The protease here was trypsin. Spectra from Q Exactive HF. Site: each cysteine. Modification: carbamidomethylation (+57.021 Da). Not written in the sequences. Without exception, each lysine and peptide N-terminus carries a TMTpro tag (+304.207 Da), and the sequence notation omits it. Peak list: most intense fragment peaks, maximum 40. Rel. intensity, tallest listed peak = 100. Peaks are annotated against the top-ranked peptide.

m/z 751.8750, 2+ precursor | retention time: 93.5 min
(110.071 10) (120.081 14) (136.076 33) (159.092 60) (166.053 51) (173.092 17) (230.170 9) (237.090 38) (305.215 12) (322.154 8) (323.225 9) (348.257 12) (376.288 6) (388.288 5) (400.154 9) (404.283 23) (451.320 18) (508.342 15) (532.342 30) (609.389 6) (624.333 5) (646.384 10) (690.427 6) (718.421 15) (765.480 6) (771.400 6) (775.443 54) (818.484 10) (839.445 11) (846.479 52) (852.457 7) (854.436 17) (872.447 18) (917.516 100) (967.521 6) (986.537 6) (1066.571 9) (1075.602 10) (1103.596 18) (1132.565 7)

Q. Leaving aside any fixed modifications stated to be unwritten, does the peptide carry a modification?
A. Yes, it is modified: oxidation on M10.

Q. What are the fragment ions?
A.
166.05 → y(1)
237.09 → y(2)
400.15 → y(3)
404.28 → b(1)
532.34 → b(2)
718.42 → b(3)
775.44 → b(4)
846.48 → b(5)
917.52 → b(6)
1103.60 → b(7)
173.09 → y(2)-CH4SO
376.29 → a(1)
690.43 → a(3)
818.48 → a(5)
1075.60 → a(7)
136.08 → imm Y
159.09 → imm W
305.22 → tag ion

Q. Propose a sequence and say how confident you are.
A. VQWGAAWYAM(+15.99) (prob. 99%)

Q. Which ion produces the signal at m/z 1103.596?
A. The identity of the m/z 1103.596 peak is b(7): the first 7 residues (VQWGAAW), charge 1+.

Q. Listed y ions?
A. y1, y2 and y3.

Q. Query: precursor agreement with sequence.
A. Referenced to the computed m/z of 751.8747, the error is +0.4 ppm.